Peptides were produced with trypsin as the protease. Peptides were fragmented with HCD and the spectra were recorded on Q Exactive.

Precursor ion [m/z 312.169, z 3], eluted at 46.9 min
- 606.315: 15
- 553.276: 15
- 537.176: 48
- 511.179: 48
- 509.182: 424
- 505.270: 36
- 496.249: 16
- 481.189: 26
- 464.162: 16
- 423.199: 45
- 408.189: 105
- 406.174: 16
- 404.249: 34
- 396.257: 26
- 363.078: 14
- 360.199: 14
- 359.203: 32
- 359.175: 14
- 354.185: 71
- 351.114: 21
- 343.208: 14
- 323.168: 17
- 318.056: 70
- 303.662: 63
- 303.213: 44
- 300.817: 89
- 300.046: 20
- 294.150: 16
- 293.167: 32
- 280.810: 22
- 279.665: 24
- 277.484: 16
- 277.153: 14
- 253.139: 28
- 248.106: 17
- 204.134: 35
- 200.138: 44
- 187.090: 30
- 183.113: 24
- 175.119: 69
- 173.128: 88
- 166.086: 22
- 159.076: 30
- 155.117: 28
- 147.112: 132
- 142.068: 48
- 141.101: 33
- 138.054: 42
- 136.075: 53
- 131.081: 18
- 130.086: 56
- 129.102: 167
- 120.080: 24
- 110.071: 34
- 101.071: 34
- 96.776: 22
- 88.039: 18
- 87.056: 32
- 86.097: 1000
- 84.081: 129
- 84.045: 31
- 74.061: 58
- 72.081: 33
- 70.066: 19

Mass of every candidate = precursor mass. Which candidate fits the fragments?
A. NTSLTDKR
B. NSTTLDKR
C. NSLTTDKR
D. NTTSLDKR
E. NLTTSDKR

The answer is E, NLTTSDKR.

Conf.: very high, 99%
Fragment annotation: 74.061 (T immonium); 84.081 (K-NH3 immonium); 86.097 (L/I immonium); 87.056 (a1); 88.039 (D immonium); 175.119 (y1); 200.138 (a2); 253.139 (y4^2+); 303.213 (y2); 303.662 (y5^2+); 354.185 (y6^2+); 505.270 (y4); 606.315 (y5)